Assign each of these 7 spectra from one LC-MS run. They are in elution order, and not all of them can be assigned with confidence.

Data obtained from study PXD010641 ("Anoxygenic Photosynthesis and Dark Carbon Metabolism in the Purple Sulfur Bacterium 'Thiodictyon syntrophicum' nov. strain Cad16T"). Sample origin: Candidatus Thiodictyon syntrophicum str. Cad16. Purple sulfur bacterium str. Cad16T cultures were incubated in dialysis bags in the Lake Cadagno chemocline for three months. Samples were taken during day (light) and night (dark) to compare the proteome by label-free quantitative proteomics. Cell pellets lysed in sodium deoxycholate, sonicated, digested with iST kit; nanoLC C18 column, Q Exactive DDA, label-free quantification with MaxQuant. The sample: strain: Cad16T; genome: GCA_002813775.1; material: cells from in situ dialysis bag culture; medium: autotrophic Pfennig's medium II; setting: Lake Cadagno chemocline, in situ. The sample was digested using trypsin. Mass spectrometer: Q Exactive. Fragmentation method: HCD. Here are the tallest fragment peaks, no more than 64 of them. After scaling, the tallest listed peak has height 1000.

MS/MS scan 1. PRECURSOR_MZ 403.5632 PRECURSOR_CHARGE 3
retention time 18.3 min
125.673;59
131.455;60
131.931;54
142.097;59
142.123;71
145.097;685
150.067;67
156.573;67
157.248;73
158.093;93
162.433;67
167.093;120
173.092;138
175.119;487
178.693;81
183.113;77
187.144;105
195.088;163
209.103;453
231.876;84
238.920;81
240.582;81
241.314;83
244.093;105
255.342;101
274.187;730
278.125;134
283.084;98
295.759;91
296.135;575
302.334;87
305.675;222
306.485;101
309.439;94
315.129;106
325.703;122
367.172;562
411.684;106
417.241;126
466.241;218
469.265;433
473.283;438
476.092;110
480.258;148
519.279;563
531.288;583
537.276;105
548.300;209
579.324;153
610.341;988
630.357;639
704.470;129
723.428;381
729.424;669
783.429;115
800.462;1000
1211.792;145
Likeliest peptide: ITGHAVVQEVR
Confidence in the match: 99%
Competing matches: n/a
Calculated monoisotopic mass: 1207.6673 Da; Matched intensity: 48%; Bond coverage: 8 of 10; Protein match: Heat-shock protein (THSYN_11770, A0A2K8U7K3); Observed mass: 1207.668 Da; Stretches of unproven order: T2-G3, Q8-E9
Fragment assignments:
mz,ion
158.093,y1-NH3+
175.119,y1+
187.144,a2+
274.187,y2+
278.125,int. TGH-H2O
296.135,int. TGH
367.172,int. TGHA
469.265,y8++
480.258,b5+
531.288,y4+
548.300,y10++
579.324,b6+
630.357,y5+
729.424,y6+
783.429,y7-NH3+
800.462,y7+

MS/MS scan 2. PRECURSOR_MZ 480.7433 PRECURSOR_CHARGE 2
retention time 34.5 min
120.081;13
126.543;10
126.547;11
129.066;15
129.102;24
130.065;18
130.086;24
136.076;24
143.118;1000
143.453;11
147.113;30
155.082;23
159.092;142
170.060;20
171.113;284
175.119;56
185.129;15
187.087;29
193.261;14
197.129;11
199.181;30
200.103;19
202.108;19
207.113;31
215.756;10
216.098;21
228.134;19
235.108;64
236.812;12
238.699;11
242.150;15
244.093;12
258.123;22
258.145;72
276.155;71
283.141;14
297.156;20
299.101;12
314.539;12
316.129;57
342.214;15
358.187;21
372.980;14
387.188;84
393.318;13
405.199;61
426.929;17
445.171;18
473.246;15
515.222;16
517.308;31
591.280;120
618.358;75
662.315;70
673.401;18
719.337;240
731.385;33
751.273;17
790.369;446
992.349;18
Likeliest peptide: GIAGAWEEK
Confidence in the match: 99%
Competing matches: n/a
Calculated monoisotopic mass: 959.4712 Da; Matched intensity: 77%; Bond coverage: 7 of 8; Protein match: aconitate hydratase (THSYN_26575, A0A2K8UGA2); Observed mass: 959.472 Da; Stretches of unproven order: G1-I2
Fragment assignments:
mz,ion
129.066,int. AG
129.102,y1-H2O+
130.086,y1-NH3+
143.118,a2+
147.113,y1+
159.092,imm W
171.113,b2+
185.129,int. IA
200.103,int. AGA
242.150,b3+
258.123,int. AW
258.145,y2-H2O+
276.155,y2+
316.129,int. WE
387.188,y3-H2O+
405.199,y3+
445.171,int. WEE
591.280,y4+
662.315,y5+
719.337,y6+
790.369,y7+

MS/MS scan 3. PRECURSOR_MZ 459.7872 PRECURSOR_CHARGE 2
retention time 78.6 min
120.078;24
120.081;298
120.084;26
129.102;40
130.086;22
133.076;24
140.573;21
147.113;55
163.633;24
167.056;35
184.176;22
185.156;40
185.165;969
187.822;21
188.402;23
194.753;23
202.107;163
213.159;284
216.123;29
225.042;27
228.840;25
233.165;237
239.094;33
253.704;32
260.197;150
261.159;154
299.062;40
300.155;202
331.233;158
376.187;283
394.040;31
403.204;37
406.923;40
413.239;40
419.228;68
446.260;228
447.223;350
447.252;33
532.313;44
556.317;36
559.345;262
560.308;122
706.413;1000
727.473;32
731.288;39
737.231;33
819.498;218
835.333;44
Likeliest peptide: VLFLDALK
Confidence in the match: 99%
Competing matches: n/a
Calculated monoisotopic mass: 917.5586 Da; Matched intensity: 81%; Bond coverage: 7 of 7; Protein match: Acyl-CoA dehydrogenase (THSYN_13025, A0A2K8U870); Observed mass: 917.560 Da; Stretches of unproven order: none
Fragment assignments:
mz,ion
120.081,imm F
129.102,y1-H2O+
130.086,y1-NH3+
147.113,y1+
185.165,a2+
213.159,b2+
233.165,int. LF-CO
260.197,y2+
261.159,int. LF
300.155,int. LDA
331.233,y3+
376.187,int. FLD
413.239,int. LDAL
446.260,y4+
447.223,int. FLDA
559.345,y5+
706.413,y6+
819.498,y7+

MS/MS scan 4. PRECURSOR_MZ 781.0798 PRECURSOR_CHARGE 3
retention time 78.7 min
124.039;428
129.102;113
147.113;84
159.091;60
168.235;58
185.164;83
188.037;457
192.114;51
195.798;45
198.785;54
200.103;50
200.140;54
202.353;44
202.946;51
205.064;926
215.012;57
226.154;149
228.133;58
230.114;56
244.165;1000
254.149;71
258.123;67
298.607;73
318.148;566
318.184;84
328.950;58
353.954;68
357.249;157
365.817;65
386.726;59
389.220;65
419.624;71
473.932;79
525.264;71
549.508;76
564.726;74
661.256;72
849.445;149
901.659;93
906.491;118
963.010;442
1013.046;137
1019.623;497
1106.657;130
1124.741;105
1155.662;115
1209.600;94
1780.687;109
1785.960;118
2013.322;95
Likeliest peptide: GM(+15.99)LVNLGDEQLHFTTGAAILPK
Confidence in the match: 90%
Competing matches: n/a
Calculated monoisotopic mass: 2340.2148 Da; Matched intensity: 49%; Bond coverage: 7 of 21; Protein match: OmpA-like domain-containing protein (THSYN_00905, A0A2K8U286); Observed mass: 2340.218 Da; Stretches of unproven order: G1-M2, N5-L6, G7-I19
Fragment assignments:
mz,ion
129.102,y1-H2O+
147.113,y1+
200.103,int. GAA
200.140,int. NL-CO
205.064,b2+
226.154,y2-H2O+
228.133,int. NL
230.114,int. TGA
244.165,y2+
254.149,b3-CH4SO+
318.148,b3+
357.249,y3+
849.445,y16++
963.010,y18++

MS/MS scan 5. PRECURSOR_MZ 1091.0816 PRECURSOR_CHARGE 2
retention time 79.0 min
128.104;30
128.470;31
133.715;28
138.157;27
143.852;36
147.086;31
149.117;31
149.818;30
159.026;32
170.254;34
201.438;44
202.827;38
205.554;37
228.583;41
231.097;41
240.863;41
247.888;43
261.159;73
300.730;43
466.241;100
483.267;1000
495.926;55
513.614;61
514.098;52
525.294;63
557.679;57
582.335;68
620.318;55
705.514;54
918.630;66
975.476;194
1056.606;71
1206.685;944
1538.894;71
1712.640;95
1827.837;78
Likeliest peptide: IFTEAGENIPVTVVEVPPNR
Confidence in the match: 60%
Competing matches: something else [40%]
Observed mass: 2180.149 Da
Fragment assignments:
mz,ion
231.097,int. TE
261.159,b2+
466.241,y4-NH3+
483.267,y4+
582.335,y5+
975.476,b9+
1206.685,y11+

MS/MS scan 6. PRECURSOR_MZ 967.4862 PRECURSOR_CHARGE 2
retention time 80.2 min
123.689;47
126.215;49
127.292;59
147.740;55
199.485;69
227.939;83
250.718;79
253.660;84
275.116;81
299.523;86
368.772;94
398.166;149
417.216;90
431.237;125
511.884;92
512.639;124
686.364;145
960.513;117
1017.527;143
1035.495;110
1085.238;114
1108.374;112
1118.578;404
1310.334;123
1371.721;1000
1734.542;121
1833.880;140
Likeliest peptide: DAGATFPGVTGTLSIDAQGR
Confidence in the match: 90%
Competing matches: n/a
Calculated monoisotopic mass: 1932.9541 Da; Matched intensity: 56%; Bond coverage: 5 of 19; Protein match: LppC family lipoprotein (THSYN_01495, A0A2K8U2W7); Observed mass: 1932.958 Da; Stretches of unproven order: D1-F6, P7-V9, T12-D16, A17-R20
Fragment assignments:
mz,ion
398.166,b5-H2O+
417.216,int. ATFP
431.237,y4+
686.364,y14++
960.513,y9+
1017.527,y10+
1118.578,y11+
1371.721,y14+

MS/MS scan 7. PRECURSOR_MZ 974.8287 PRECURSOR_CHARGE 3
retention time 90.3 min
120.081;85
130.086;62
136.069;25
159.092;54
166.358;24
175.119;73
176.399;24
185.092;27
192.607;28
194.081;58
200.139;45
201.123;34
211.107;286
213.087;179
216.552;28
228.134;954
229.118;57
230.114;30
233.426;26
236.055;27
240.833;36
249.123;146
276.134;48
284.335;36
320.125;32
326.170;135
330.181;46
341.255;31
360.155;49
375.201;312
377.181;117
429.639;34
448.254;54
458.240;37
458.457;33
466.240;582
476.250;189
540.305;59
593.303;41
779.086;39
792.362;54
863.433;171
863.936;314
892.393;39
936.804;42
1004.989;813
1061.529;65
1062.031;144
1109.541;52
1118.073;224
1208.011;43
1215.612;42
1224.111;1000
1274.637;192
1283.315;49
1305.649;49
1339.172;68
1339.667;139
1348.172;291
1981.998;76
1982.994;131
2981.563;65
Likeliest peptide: VQFTPDLLPADLTGTEIYRPNDGSFR
Confidence in the match: 90%
Competing matches: n/a
Calculated monoisotopic mass: 2921.4559 Da; Matched intensity: 83%; Bond coverage: 10 of 25; Protein match: AAA family ATPase (THSYN_03325, A0A2K8UGC5); Observed mass: 2921.464 Da; Stretches of unproven order: V1-Q2, P5-D6, P9-D11, L12-R19, P20-D22, G23-F25
Fragment assignments:
mz,ion
120.081,imm F
175.119,y1+
185.092,int. PD-CO
200.139,a2+
201.123,int. DL-CO
211.107,b2-NH3+
213.087,int. PD
228.134,b2+
229.118,int. DL
249.123,int. FT
276.134,int. QF
326.170,int. PDL
375.201,b3+
377.181,int. QFT
448.254,a4+
458.240,b4-H2O+
466.240,y4+
476.250,b4+
792.362,y7+
863.433,y15++
863.936,y15++ isotope
1004.989,y18++
1061.529,y19++
1062.031,y19++ isotope
1118.073,y20++
1224.111,y22++
1274.637,y23++
1339.172,y24-H2O++
1339.667,y24-NH3++
1348.172,y24++